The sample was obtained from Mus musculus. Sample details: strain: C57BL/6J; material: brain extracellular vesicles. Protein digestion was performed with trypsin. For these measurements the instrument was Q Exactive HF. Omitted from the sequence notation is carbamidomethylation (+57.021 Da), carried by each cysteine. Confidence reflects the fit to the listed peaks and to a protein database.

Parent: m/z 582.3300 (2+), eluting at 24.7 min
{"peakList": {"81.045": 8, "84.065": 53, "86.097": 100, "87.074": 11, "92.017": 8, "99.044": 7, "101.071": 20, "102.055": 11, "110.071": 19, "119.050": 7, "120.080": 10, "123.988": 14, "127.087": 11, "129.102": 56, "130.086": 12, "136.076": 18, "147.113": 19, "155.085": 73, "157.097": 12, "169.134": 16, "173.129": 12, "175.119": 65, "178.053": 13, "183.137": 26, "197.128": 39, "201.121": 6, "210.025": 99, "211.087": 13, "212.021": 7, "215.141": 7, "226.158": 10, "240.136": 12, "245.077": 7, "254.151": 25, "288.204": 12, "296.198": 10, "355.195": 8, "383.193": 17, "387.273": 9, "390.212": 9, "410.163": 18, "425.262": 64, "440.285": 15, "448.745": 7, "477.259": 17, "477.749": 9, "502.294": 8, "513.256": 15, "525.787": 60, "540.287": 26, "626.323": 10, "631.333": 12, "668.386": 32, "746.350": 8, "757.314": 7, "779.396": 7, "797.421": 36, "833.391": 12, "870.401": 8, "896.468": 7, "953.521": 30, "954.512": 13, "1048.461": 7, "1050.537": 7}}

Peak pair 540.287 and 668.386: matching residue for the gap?
For a gap of 128.099, the match is lysine (K), with residue mass 128.095.

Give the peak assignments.
86.097	L/I immonium
175.119	y(1)
425.262	y(3)
525.787	y(9)^2+
797.421	y(6)
668.386	y(5)
953.521	y(8)
540.287	y(4)
254.151	int PGV
110.071	H immonium
477.259	y(8)^2+
383.193	int PGVE
288.204	y(2)
102.055	E immonium
390.212	y(6)-H2O^2+
448.745	y(7)^2+

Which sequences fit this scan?
IPGVEKDHLR [firm, 99%]

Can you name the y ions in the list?
y1, y2, y3, y4, y5, y6, y7, y8 and y9.

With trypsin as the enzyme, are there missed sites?
1 skipped, after K6.